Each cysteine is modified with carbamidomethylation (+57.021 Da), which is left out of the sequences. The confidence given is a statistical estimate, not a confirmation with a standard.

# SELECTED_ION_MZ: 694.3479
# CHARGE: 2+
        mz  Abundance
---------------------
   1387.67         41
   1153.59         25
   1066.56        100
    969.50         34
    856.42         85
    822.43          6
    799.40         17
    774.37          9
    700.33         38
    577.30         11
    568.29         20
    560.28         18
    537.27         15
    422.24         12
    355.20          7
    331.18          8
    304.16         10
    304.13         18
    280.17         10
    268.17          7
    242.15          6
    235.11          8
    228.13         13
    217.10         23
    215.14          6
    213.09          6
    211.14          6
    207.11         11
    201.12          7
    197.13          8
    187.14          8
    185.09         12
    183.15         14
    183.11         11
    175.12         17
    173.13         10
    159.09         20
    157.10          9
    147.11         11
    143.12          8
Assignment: FSSPLGVYDFQK (0.99)
Matched intensity: 68%
Cleavages seen: 9 of 11
Source protein: Histidinol dehydrogenase (hisD, Q9HVW9)
Location: 384-395
Taxon: Pseudomonas aeruginosa
Annotation:
147.11: y1
422.24: y3
537.27: y4
700.33: y5
799.40: y6
856.42: y7
969.50: y8
1066.56: y9
1153.59: y10
577.30: y10^2
235.11: b2
568.29: y10-H2O^2
217.10: b2-H2O
304.13: b3-H2O
207.11: a2
157.10: int. GV
183.15: int. PL-CO
185.09: int. SP
211.14: int. PL
268.17: int. PLG
355.20: int. SPLG

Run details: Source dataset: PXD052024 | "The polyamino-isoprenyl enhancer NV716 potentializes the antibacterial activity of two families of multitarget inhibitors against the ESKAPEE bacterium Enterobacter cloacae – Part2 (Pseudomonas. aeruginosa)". Organism: Pseudomonas aeruginosa BWHPSA046. Recorded for this sample: strain: PAO1; material: total cell lysate; extract: streptavidin enrichment of desthiobiotin-clicked proteins. Cleaved with trypsin. For these measurements the instrument was Q Exactive Plus. Processing: isotope clusters collapsed and converted to charge 1; other peaks left as measured.